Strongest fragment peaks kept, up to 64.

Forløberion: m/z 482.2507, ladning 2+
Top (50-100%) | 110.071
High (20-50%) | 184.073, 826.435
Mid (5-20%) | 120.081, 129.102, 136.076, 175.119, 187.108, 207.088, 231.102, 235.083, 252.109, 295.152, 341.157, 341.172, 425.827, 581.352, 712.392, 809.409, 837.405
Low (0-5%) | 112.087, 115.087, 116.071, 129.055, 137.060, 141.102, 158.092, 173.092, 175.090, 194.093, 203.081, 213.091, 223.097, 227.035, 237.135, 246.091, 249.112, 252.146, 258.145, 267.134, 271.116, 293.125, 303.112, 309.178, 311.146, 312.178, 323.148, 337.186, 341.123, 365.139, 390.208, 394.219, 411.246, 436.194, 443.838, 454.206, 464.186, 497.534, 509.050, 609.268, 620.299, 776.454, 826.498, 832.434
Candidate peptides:
1) HNMGIVHR	0.99
Modified residues: none; Theoretical neutral mass: 962.4869 Da; Error: -0.0 ppm; Cleavages seen: 6 of 7; From protein: Eukaryotic translation initiation factor 2-alpha kinase 1 (EIF2AK1, Q9BQI3); Location: 434-441; Species: Homo sapiens; Measured neutral mass: 962.487 Da
Matched peaks:
| m/z | ion |
|---|---|
| 110.071 | immonium H |
| 826.435 | y7 |
| 712.392 | y6 |
| 175.119 | y1 |
| 581.352 | y5 |
| 252.109 | b2 |
| 809.409 | y7-17 |
| 295.152 | y2-17 |
| 235.083 | b2-17 |
| 312.178 | y2 |
| 365.139 | b3-18 |
| 411.246 | y3 |
| 237.135 | int. VH |
| 303.112 | int. NMG |
| 158.092 | y1-17 |
| 246.091 | int. NM |
| 112.087 | immonium R-17 |
| 394.219 | y3-17 |

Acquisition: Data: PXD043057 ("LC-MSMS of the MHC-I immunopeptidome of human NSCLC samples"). The material is from Homo sapiens. The peptides were not produced by a protease digestion step. The measurements were made on orbitrap.